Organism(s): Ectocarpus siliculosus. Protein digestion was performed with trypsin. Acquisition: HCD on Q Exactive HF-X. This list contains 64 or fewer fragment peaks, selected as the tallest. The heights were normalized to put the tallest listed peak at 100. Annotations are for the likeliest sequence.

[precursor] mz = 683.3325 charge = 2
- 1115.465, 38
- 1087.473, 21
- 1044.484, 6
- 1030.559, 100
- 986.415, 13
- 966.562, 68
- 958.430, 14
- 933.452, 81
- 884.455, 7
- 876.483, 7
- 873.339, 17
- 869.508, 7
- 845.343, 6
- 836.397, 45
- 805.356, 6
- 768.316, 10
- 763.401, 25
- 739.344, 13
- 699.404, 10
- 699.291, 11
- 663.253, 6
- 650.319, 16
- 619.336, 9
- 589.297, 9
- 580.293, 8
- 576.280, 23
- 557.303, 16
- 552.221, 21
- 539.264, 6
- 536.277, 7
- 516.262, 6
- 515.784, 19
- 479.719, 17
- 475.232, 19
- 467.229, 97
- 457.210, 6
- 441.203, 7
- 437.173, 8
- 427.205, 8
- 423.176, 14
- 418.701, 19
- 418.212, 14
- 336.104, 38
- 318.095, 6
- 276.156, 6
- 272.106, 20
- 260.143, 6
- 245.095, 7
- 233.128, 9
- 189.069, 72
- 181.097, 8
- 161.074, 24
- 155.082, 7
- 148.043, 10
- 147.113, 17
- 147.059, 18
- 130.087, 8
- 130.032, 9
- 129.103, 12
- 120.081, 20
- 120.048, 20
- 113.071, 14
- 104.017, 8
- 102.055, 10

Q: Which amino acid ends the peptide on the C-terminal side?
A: K, lysine.

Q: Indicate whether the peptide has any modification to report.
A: Yes, the peptide carries oxidation on M3 and oxidation on M9.

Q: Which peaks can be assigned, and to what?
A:
  147.113 y1
  276.156 y2
  536.277 y4
  650.319 y5
  763.401 y6
  876.483 y7
  1030.559 y9
  515.784 y9++
  589.297 y10++
  189.069 b2
  336.104 b3
  129.103 y1-H2O
  130.087 y1-NH3
  699.404 y6-CH4SO
  869.508 y8-CH4SO
  966.562 y9-CH4SO
  557.303 y10-CH4SO++
  580.293 y10-H2O++
  272.106 b3-CH4SO
  318.095 b3-H2O
  539.264 b6-CH4SO
  161.074 a2
  102.055 imm(E)

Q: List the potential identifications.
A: GMM(ox)PGILNM(ox)LEK (near certain)

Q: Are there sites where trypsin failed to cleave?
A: The peptide contains none.

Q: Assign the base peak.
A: The ion observed at m/z 1030.559 is y9. It represents the last 9 residues (PGILNMLEK), charge 1+.